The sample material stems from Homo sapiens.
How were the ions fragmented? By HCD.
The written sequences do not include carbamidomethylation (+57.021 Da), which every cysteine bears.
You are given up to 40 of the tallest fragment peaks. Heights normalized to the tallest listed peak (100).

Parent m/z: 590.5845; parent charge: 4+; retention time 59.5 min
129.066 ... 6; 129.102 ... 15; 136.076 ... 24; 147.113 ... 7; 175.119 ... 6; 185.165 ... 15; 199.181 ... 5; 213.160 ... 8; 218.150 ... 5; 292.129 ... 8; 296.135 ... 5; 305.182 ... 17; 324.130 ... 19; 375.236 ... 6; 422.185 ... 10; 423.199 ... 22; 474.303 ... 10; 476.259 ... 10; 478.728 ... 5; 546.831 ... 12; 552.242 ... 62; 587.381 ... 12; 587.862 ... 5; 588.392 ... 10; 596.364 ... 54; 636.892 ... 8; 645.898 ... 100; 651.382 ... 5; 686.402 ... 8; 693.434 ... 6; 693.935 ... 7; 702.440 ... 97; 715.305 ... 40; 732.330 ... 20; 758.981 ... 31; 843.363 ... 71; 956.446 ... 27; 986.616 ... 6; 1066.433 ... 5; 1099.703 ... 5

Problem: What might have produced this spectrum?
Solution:
- (ac)-SGHVEYQILVVTRLAAFKSAK: very high

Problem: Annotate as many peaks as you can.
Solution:
147.113 → y1 +K
218.150 → y2 +A
305.182 → y3 +S
651.382 → y6 +AFK
546.831 → y10^2
596.364 → y11^2 +V
645.898 → y12^2 +V
702.440 → y13^2 +L
758.981 → y14^2 +I
324.130 → b3 +(ac)-SGH
423.199 → b4 +V
552.242 → b5 +E
715.305 → b6 +Y
843.363 → b7 +Q
422.185 → b7^2
956.446 → b8 +I
478.728 → b8^2
129.102 → y1-H2O
636.892 → y12-H2O^2
693.434 → y13-H2O^2
296.135 → a3
185.165 → internal-LV-CO
213.160 → internal-LV
292.129 → internal-YQ
136.076 → imm. Y
693.935 → y13-H2O^2 M+1

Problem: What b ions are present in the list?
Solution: b3, b4, b5, b6, b7 and b8.